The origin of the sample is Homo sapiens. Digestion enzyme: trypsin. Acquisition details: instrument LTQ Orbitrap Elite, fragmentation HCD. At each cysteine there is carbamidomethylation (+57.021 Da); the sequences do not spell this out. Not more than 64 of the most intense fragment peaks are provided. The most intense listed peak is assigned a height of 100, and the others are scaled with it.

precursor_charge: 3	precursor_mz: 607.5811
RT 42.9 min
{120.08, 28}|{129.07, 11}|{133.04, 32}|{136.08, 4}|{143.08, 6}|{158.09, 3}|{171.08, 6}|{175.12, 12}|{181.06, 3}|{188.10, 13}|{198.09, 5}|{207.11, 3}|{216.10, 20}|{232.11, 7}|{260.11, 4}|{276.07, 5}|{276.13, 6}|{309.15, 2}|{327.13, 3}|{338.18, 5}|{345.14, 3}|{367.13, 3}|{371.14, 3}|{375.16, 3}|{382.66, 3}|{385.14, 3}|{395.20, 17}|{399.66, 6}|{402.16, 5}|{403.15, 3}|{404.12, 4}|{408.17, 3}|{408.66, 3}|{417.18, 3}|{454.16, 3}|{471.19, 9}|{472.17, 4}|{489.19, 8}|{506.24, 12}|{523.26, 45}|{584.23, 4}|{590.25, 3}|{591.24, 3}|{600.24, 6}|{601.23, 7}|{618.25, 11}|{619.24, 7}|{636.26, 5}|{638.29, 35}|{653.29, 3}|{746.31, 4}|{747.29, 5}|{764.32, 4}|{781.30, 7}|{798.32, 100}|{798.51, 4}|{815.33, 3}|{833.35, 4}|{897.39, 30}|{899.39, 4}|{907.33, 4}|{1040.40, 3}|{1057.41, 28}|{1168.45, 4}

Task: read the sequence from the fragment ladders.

Precursor m/z 607.5811, charge 3+, neutral mass 1819.721 Da.

Stepping through the y ions from the C-terminus, beginning from water plus a proton (19.018):
y1 175.12: +156.10 = R
y2 338.18: +163.06 = Y
y3 395.20: +57.02 = G
y4 523.26: +128.06 = Q
y5 638.29: +115.03 = D
y6 798.32: +160.03 = C(+57.02)
y7 897.39: +99.07 = V
y8 1057.41: +160.02 = C(+57.02)
Last y ion to MH+: 763.32 = an unassigned stretch

For the b series, read from the N-terminus and start from a proton (1.007):
b2 216.10: +215.09 = perhaps N + T, or Q + S (order unknown)
b3 345.14: +129.04 = E
b4 402.16: +57.02 = G
b5 489.19: +87.03 = S
b6 636.26: +147.07 = F
b7 764.32: +128.06 = Q

Partial sequence: [215.09 Da]EGSFQCVCDQGYR.

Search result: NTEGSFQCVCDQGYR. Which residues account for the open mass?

Gap 215.09 -> NT (215.091)
The whole peptide comes to 1819.725 Da, against 1819.721 measured.

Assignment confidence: 99%
Assignments: 175.12 (y1) | 338.18 (y2) | 395.20 (y3) | 523.26 (y4) | 638.29 (y5) | 798.32 (y6) | 399.66 (y6(2+)) | 897.39 (y7) | 1057.41 (y8) | 216.10 (b2) | 345.14 (b3) | 402.16 (b4) | 489.19 (b5) | 636.26 (b6) | 764.32 (b7) | 158.09 (y1-NH3) | 506.24 (y4-NH3) | 781.30 (y6-NH3) | 1040.40 (y8-NH3) | 1168.45 (y9-NH3) | 584.23 (y9-H2O(2+)) | 198.09 (b2-H2O) | 327.13 (b3-H2O) | 385.14 (b4-NH3) | 471.19 (b5-H2O) | 472.17 (b5-NH3) | 618.25 (b6-H2O) | 619.24 (b6-NH3) | 746.31 (b7-H2O) | 747.29 (b7-NH3) | 907.33 (b8-NH3) | 188.10 (a2) | 232.11 (CV-CO internal) | 260.11 (CV internal) | 276.07 (CD internal) | 276.13 (FQ internal) | 120.08 (immonium F) | 133.04 (immonium C(cam)) | 136.08 (immonium Y)